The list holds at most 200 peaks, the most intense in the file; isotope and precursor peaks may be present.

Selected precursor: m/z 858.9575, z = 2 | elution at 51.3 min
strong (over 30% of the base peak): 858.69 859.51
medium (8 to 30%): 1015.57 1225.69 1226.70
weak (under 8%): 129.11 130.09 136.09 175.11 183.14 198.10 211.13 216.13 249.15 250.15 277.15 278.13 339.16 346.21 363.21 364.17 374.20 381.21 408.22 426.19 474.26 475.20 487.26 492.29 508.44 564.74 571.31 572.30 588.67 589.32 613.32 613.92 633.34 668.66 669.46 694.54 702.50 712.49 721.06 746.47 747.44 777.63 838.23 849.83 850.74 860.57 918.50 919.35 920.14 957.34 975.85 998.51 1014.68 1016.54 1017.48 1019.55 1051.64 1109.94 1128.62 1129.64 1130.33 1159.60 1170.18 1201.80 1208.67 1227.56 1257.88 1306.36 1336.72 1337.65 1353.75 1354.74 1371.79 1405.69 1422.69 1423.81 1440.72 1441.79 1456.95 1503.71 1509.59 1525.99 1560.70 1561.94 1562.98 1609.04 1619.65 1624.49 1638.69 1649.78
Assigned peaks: 175.11 [y1] | 633.34 [y5] | 746.47 [y6] | 918.50 [y8] | 1015.57 [y9] | 508.44 [y9++] | 1128.62 [y10] | 564.74 [y10++] | 1225.69 [y11] | 613.32 [y11++] | 1440.72 [y13] | 721.06 [y13++] | 777.63 [y14++] | 277.15 [b2] | 364.17 [b3] | 492.29 [b4] | 589.32 [b5] | 702.50 [b6] | 998.51 [y9-NH3] | 1208.67 [y11-NH3] | 346.21 [b3-H2O] | 474.26 [b4-H2O] | 571.31 [b5-H2O] | 572.30 [b5-NH3] | 249.15 [a2] | 849.83 [p-H2O++] | 747.44 [y6 13C] | 919.35 [y8 13C] | 1016.54 [y9 13C] | 1129.64 [y10 13C] | 1226.70 [y11 13C] | 1441.79 [y13 13C]
Hits:
- YLSQPLPGDLGSWKR (prob. 99%)
Modified residues: none; Elemental formula: C79H121N21O22; Calculated monoisotopic mass: 1715.8995 Da; Share of listed intensity explained: 40%; Measured neutral mass: 1715.900 Da

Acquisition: The biological source of the sample is Mus musculus. The sample: strain: TX1072 female embryonic stem cell line or derived clone; material: embryonic stem cell nuclear extract; extract: anti-FLAG immunoprecipitation, on-bead digest. Proteins were digested with trypsin. The measurements used Orbitrap Fusion as the mass spectrometer and HCD for fragmentation. Low-resolution MS/MS; allow 0.5 m/z on fragment masses.